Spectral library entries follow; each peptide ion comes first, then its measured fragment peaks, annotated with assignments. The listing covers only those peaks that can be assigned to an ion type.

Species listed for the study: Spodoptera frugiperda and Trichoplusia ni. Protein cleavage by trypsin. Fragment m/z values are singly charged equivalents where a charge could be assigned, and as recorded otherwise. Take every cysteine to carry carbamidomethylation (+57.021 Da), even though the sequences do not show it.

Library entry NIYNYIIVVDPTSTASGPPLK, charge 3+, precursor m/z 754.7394
136.0756 ... 5 imm. Y
147.1125 ... 2 y1
171.1134 ... 4 internal PT-CO
171.1489 ... 3 internal VV-CO
181.0972 ... 1 internal PT-H2O
199.1071 ... 4 internal PT
199.1442 ... 1 internal VV
200.1395 ... 32 a2
213.1595 ... 2 internal IV
215.1030 ... 2 internal VD
227.1747 ... 1 internal II
228.1343 ... 9 b2
250.1188 ... 1 internal YN-CO
278.1122 ... 12 internal YN
308.1962 ... 1 internal PPL
314.1349 ... 2 internal DPT
314.1723 ... 5 internal VVD
357.2534 ... 3 y3
391.1975 ... 14 b3
441.1749 ... 11 internal YNY
454.3043 ... 21 y4
504.2841 ... 3 internal NYII
505.2398 ... 6 b4
511.3235 ... 12 y5
554.2642 ... 6 internal IYNY
598.3566 ... 18 y6
651.2800 ... 3 b5-NH3
668.3047 ... 22 b5
764.3615 ... 11 b6-NH3
770.4437 ... 14 y8
781.3873 ... 22 b6
857.4766 ... 32 y9
877.4427 ... 9 b7-NH3
958.5215 ... 23 y10
976.5059 ... 2 b8-NH3
993.5398 ... 4 b8
1037.5570 ... 13 y11-H2O
1055.5742 ... 100 y11
1152.6008 ... 2 y12-H2O
1170.6036 ... 36 y12
1269.6711 ... 17 y13
1368.7275 ... 4 y14
Probability correct: 99%

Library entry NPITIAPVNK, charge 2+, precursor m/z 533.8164
129.1025 ... 9 y1-H2O
147.1130 ... 9 y1
183.1493 ... 16 internal PI-CO
184.1084 ... 10 a2
187.1447 ... 6 internal IT-CO
195.0764 ... 8 b2-NH3
197.1278 ... 5 internal PV
211.1443 ... 6 internal PI
212.1032 ... 10 b2
215.1386 ... 5 internal IT
243.1461 ... 2 y2-H2O
244.1284 ... 5 y2-NH3
261.1561 ... 28 y2
294.1809 ... 3 internal PIT-H2O
307.1778 ... 7 b3-H2O
308.1612 ... 32 b3-NH3
311.1723 ... 8 internal PVN
312.1906 ... 3 internal PIT
325.1880 ... 31 b3
408.2240 ... 9 b4-H2O
409.2082 ... 11 b4-NH3
426.2325 ... 6 b4
439.2662 ... 3 y4-H2O
440.2501 ... 6 y4-NH3
457.2773 ... 81 y4
467.7916 ... 4 y9-H2O++
476.7982 ... 9 y9++
521.3095 ... 5 b5-H2O
528.3146 ... 71 y5
593.3317 ... 4 b6-NH3
610.3573 ... 4 b6
641.3989 ... 33 y6
724.4374 ... 3 y7-H2O
742.4476 ... 100 y7
855.5279 ... 25 y8
Probability correct: 99%